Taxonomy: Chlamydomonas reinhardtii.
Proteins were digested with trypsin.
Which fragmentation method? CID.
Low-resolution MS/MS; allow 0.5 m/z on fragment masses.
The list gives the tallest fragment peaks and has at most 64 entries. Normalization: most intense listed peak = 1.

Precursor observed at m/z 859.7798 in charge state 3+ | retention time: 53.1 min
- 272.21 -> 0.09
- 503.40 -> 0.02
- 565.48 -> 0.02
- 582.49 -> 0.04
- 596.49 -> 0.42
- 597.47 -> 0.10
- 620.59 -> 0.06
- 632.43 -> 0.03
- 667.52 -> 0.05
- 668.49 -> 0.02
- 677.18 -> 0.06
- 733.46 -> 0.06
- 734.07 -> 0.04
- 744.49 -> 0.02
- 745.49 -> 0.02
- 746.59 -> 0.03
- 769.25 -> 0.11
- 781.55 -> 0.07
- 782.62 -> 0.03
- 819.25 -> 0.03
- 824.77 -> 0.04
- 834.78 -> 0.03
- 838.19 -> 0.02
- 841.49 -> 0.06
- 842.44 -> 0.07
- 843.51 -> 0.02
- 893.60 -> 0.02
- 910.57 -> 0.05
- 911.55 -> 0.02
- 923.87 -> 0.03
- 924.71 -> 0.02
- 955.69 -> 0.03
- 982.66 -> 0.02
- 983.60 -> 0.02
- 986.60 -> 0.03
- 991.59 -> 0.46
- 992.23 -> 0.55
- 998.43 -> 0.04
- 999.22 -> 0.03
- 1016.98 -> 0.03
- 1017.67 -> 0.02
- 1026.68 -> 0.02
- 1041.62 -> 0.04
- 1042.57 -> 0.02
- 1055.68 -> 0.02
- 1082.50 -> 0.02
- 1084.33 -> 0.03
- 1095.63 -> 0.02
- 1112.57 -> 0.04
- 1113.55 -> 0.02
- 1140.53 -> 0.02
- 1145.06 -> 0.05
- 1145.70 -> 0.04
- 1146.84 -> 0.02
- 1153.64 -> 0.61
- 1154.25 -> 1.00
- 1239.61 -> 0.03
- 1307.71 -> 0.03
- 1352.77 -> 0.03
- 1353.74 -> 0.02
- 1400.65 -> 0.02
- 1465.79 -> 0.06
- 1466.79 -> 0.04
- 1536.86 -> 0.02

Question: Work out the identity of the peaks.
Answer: [(272.21, "y2"), (596.49, "y5"), (667.52, "y6"), (781.55, "y7"), (910.57, "y8"), (1041.62, "y9"), (1112.57, "y10"), (1055.68, "y19^2"), (1084.33, "y20^2"), (582.49, "b6"), (620.59, "b12^2"), (1352.77, "b13"), (677.18, "b13^2"), (1465.79, "b14"), (733.46, "b14^2"), (1536.86, "b15"), (769.25, "b15^2"), (991.59, "b19^2"), (1153.64, "b22^2"), (1095.63, "y10-NH3"), (982.66, "b19-H2O^2"), (597.47, "y5 M+1"), (668.49, "y6 M+1"), (782.62, "y7 M+1"), (911.55, "y8 M+1"), (1042.57, "y9 M+1"), (1113.55, "y10 M+1"), (1353.74, "b13 M+1"), (1466.79, "b14 M+1")]

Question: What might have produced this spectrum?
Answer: {"VLVVGNPC(cam)NTNALIAMENAPNIPR": "99%"}

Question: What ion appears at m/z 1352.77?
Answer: The signal at m/z 1352.77 corresponds to b13, namely the first 13 residues (VLVVGNPCNTNAL), charge 1+.

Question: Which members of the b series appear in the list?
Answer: b6, b12, b13, b14, b15, b19 and b22.